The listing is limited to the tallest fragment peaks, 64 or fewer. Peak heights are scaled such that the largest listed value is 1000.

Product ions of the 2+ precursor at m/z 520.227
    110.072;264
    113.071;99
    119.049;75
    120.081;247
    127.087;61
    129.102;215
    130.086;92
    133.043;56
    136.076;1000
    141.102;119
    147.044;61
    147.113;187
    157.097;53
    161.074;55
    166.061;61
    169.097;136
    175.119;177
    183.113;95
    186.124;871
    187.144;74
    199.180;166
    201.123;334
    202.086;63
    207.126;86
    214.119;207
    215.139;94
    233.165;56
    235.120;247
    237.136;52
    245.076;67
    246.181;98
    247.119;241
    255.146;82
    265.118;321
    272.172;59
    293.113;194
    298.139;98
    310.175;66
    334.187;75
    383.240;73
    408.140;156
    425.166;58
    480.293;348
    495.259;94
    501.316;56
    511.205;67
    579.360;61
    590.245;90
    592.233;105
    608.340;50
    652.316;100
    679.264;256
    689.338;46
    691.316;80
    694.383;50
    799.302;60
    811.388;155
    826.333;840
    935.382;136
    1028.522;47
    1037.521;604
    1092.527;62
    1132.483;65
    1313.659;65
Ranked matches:
- NVFSC[Carbamidomethyl]C[Carbamidomethyl]PR, probability 0.99
Theoretical neutral mass: 1038.4375 Da
Share of listed intensity explained: 29%
Bond coverage: 5 of 7
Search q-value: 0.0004
Measured neutral mass: 1038.439 Da
Fragment ions:
    110.072;264 unassigned
    113.071;99 unassigned
    119.049;75 unassigned
    120.081;247 immonium F
    127.087;61 unassigned
    129.102;215 unassigned
    130.086;92 unassigned
    133.043;56 immonium C(cam)
    136.076;1000 unassigned
    141.102;119 unassigned
    147.044;61 unassigned
    147.113;187 unassigned
    157.097;53 unassigned
    161.074;55 unassigned
    166.061;61 unassigned
    169.097;136 unassigned
    175.119;177 y1
    183.113;95 unassigned
    186.124;871 a2
    187.144;74 unassigned
    199.180;166 unassigned
    201.123;334 unassigned
    202.086;63 unassigned
    207.126;86 unassigned
    214.119;207 b2
    215.139;94 unassigned
    233.165;56 unassigned
    235.120;247 unassigned
    237.136;52 unassigned
    245.076;67 unassigned
    246.181;98 unassigned
    247.119;241 unassigned
    255.146;82 y2-NH3
    265.118;321 unassigned
    272.172;59 y2
    293.113;194 unassigned
    298.139;98 unassigned
    310.175;66 unassigned
    334.187;75 unassigned
    383.240;73 unassigned
    408.140;156 unassigned
    425.166;58 unassigned
    480.293;348 unassigned
    495.259;94 unassigned
    501.316;56 unassigned
    511.205;67 unassigned
    579.360;61 unassigned
    590.245;90 b5-H2O
    592.233;105 y4
    608.340;50 unassigned
    652.316;100 unassigned
    679.264;256 y5
    689.338;46 unassigned
    691.316;80 unassigned
    694.383;50 unassigned
    799.302;60 unassigned
    811.388;155 unassigned
    826.333;840 y6
    935.382;136 unassigned
    1028.522;47 unassigned
    1037.521;604 unassigned
    1092.527;62 unassigned
    1132.483;65 unassigned
    1313.659;65 unassigned

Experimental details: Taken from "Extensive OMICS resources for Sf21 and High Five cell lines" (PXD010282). The study covers Spodoptera frugiperda and Trichoplusia ni. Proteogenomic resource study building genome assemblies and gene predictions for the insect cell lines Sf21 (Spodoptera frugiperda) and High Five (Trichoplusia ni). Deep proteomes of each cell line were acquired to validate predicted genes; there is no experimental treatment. The sample: strain: Sf21; material: cells; extract: tryptic peptides, high pH reversed-phase prefractionated; method: MaxQuant Andromeda peak list, HCD FTMS. The digestion used trypsin. Charge deconvolution was applied to those fragments whose charge was readable.